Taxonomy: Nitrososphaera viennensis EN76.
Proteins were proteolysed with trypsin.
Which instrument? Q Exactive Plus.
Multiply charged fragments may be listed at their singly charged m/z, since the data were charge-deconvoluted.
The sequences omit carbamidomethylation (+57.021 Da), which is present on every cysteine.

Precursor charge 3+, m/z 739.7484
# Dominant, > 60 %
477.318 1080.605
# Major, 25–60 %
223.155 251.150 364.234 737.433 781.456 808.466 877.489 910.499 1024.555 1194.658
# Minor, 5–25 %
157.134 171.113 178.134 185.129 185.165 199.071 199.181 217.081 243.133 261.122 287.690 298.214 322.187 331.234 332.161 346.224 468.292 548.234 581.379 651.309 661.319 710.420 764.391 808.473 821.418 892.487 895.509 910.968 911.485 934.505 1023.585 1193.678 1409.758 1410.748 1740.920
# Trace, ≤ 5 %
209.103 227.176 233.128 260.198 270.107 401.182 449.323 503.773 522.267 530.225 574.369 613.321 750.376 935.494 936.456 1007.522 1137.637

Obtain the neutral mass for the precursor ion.
2216.223 Da, found by subtracting 1.00728 from the m/z and multiplying the difference by 3.

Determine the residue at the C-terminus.
Lysine, symbol K.

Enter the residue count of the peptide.
It contains 20 residues.

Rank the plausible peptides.
  HILIPYASELGIEAELHAIK (confidence 99%)

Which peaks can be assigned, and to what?
y2 at 260.20, y3 at 331.23, y4 at 468.29, y5 at 581.38, y6 at 710.42, y7 at 781.46, y8 at 910.50, y9 at 1023.59, y10 at 1080.61, y11 at 1193.68, y13 at 1409.76, y16 at 1740.92, b2 at 251.15, b3 at 364.23, b4 at 477.32, b5 at 574.37, b5 2+ at 287.69, b6 at 737.43, b7 at 808.47, b8 at 895.51, b9 at 1024.56, b10 at 1137.64, b11 at 1194.66, y8-H2O at 892.49, b3-H2O at 346.22, b8-H2O at 877.49, b9-H2O 2+ at 503.77, a2 at 223.16, a4 at 449.32, internal-AI-CO at 157.13, internal-LG at 171.11, internal-AI at 185.13, internal-SE-H2O at 199.07, internal-IL-CO at 199.18, internal-HA at 209.10, internal-SE at 217.08, internal-IL at 227.18, internal-PY-CO at 233.13, internal-EL at 243.13, internal-PY at 261.12, internal-LHA at 322.19, internal-PYA at 332.16, internal-PYASE at 548.23, internal-PYASEL at 661.32

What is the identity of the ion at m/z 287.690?
The ion observed at m/z 287.690 is b5 2+. It represents the first 5 residues (HILIP), charge 2+.

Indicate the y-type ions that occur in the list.
y2, y3, y4, y5, y6, y7, y8, y9, y10, y11, y13 and y16.